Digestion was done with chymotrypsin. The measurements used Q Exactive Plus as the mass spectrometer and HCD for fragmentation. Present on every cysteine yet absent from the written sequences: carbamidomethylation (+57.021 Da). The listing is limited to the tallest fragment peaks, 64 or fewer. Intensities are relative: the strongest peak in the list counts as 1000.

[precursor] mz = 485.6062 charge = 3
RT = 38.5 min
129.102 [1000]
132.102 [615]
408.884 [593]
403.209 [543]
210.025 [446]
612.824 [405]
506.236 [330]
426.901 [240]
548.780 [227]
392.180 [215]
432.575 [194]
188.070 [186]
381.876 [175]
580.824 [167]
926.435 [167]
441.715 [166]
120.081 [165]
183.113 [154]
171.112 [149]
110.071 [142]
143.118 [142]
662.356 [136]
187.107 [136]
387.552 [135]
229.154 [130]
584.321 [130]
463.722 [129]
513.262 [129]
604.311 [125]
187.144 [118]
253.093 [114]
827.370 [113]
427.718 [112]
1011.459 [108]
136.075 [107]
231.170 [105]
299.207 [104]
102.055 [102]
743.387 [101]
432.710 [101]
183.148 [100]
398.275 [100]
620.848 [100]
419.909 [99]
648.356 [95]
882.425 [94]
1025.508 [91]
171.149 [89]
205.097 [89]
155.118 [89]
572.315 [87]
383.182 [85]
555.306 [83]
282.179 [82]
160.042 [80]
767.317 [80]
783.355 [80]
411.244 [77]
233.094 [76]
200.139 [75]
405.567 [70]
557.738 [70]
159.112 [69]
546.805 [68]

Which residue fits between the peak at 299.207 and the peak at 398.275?
Measured gap 99.068 versus residue mass 99.068: a match to valine (V).

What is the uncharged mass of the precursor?
Taking the proton mass 1.00728 off the m/z and then multiplying by 3 gives 1453.797 Da.

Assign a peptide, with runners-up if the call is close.
* KAVVGEKIM(+15.99)HDVI [98%]

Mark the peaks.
[(132.102, "y1"), (612.824, "b11 2+"), (183.113, "b2-NH3"), (110.071, "imm H"), (662.356, "b12 2+"), (604.311, "b11-NH3 2+"), (231.170, "y2"), (299.207, "b3"), (102.055, "imm E"), (398.275, "b4"), (555.306, "b10 2+"), (282.179, "b3-NH3"), (200.139, "b2")]

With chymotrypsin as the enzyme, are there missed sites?
None.

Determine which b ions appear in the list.
b2, b3, b4, b10, b11 and b12.

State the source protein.
Syntaxin-binding protein 1 (STXBP1, P61764), residues 7 to 19.